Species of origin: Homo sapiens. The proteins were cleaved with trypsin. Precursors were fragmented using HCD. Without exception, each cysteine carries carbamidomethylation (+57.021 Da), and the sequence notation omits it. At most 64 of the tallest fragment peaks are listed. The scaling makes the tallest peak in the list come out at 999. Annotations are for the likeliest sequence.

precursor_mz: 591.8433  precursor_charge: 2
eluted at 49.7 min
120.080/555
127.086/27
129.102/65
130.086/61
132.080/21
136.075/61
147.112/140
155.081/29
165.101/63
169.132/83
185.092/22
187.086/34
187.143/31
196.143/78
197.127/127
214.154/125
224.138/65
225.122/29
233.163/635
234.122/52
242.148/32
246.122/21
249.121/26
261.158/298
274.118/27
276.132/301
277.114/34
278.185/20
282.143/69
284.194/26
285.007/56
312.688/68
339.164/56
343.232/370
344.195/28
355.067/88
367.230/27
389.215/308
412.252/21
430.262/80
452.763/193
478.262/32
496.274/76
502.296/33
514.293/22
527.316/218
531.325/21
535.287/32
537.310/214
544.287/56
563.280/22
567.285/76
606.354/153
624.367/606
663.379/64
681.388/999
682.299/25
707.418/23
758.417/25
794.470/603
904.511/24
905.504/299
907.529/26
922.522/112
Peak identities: 147.112 y1 +K, 343.232 y3 +PV, 430.262 y4 +S, 527.316 y5 +P, 624.367 y6 +P, 312.688 y6++, 681.388 y7 +G, 794.470 y8 +L, 922.522 y9 +Q, 261.158 b2 +LF, 389.215 b3 +Q, 502.296 b4 +L, 129.102 y1-H2O, 130.086 y1-NH3, 412.252 y4-H2O, 606.354 y6-H2O, 663.379 y7-H2O, 904.511 y9-H2O, 905.504 y9-NH3, 452.763 y9-H2O++, 233.163 a2, 127.086 int. GP-CO, 155.081 int. GP, 169.132 int. PV-CO, 185.092 int. PS, 197.127 int. PV, 214.154 int. QL-CO, 242.148 int. QL, 276.132 int. FQ, 282.143 int. PPS, 339.164 int. GPPS, 478.262 int. PPSPV, 120.080 imm. F
First choice: LFQLGPPSPVK - 99%
Modified residues: none
Molecular formula: C57H91N13O14
Precursor mass error: -7.4 ppm
Neutral mass: 1181.672 Da